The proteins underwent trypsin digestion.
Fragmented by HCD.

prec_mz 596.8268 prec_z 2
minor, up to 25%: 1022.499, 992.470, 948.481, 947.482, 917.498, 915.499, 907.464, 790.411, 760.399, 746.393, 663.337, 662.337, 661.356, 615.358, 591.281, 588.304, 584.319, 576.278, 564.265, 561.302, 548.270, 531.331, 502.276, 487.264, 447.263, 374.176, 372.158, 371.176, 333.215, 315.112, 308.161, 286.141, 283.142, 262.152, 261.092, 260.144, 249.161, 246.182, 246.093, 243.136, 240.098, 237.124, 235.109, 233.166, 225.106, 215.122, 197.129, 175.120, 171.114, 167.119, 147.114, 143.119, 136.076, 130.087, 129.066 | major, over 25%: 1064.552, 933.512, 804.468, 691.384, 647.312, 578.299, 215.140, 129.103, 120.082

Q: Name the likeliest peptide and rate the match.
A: KMELLMNSVK, 99%

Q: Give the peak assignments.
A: y1-H2O 129.103, y1-NH3 130.087, y1 147.114, y2 246.182, b2 260.144, y3 333.215, b3-H2O 371.176, b3-NH3 372.158, internal MEL 374.176, y4 447.263, internal MELL 487.264, b4 502.276, y5 578.299, b5 615.358, y6 691.384, b6 746.393, y7 804.468, y8-H2O 915.499, y8 933.512, b8 947.482, y9 1064.552

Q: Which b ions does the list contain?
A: b2, b4, b5, b6 and b8.

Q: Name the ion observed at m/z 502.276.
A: The peak at m/z 502.276 comes from b4, that is, the first 4 residues (KMEL), charge 1+.